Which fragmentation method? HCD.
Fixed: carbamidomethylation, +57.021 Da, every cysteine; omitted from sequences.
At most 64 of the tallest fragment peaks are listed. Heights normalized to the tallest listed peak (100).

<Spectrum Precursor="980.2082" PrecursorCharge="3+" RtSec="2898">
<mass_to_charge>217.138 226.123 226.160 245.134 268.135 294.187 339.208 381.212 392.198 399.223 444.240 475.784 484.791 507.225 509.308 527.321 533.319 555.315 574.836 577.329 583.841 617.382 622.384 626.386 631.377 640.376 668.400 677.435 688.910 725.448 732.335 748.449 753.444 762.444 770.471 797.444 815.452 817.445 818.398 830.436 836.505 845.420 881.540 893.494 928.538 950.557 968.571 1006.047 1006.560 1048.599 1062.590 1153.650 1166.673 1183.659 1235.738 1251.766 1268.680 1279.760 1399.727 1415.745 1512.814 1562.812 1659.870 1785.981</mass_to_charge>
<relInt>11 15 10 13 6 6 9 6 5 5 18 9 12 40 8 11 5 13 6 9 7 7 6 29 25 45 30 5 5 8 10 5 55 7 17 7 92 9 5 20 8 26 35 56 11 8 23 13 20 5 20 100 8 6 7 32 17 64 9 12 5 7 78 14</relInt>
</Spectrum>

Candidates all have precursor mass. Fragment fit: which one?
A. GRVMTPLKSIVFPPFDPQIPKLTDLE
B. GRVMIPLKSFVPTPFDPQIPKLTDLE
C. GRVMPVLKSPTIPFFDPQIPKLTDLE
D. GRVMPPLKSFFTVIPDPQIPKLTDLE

Candidate C. The counts of b and y ions that match are 13 for A, 13 for B, 24 for C and 10 for D.

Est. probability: 99%
Fragment annotation:
y_7	815.452
y_8	928.538
y_10	1153.650
y_10²⁺	577.329
y_11	1268.680
y_12	1415.745
y_13	1562.812
y_14	1659.870
y_14²⁺	830.436
b_4	444.240
b_7	753.444
b_8	881.540
b_9	968.571
b_9²⁺	484.791
b_10²⁺	533.319
b_11	1166.673
b_11²⁺	583.841
b_12	1279.760
b_13²⁺	688.910
b_14²⁺	762.444
b_16	1785.981
b_16²⁺	893.494
b_18²⁺	1006.047
b_19²⁺	1062.590
y_7-H2O	797.444
y_7-H2O²⁺	399.223
b_9-H2O	950.557
b_9-H2O²⁺	475.784
b_10-NH3	1048.599
b_11-H2O²⁺	574.836
b_12-H2O²⁺	631.377
a_7	725.448
a_12	1251.766
internal PFF	392.198
internal PFFD	507.225
internal PKLTD	555.315
internal PKLTDL	668.400
internal PQIPKL	677.435
internal PFFDPQ	732.335